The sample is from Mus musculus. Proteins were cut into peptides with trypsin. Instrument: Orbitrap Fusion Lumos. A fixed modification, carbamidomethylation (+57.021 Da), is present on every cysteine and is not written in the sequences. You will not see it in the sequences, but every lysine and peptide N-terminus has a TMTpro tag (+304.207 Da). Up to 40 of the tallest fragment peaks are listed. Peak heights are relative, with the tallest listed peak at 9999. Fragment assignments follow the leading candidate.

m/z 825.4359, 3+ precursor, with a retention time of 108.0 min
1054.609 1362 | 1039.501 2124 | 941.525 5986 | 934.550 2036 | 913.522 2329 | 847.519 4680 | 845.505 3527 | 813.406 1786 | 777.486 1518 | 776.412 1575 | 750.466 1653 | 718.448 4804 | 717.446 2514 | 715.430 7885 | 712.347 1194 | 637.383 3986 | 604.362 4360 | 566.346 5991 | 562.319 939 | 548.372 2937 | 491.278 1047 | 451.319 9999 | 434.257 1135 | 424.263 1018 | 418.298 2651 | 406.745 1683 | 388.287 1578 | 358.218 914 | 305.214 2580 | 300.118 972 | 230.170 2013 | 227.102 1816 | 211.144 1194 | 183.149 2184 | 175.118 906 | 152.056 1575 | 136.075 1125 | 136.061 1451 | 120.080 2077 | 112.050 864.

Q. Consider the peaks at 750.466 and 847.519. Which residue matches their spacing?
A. It works out to 97.053, which fits proline (P) (residue mass 97.053).

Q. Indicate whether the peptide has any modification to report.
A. Modified: yes (phosphorylation on S3).

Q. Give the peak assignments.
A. internal-PL-CO = 183.149 | internal-PL = 211.144 | internal-PE = 227.102 | tag ion = 305.214 | b1 = 418.298 | y5++ = 424.263 | y1 = 451.319 | y2 = 566.346 | y3 = 637.383 | b4-H3PO4 = 715.430 | y4 = 750.466 | b4 = 813.406 | y5 = 847.519 | y6 = 934.550 | b6-H3PO4 = 941.525 | b6 = 1039.501 | b7-H3PO4 = 1054.609

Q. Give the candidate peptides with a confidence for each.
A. LLS(+79.97)DPELSATESPLADK 99%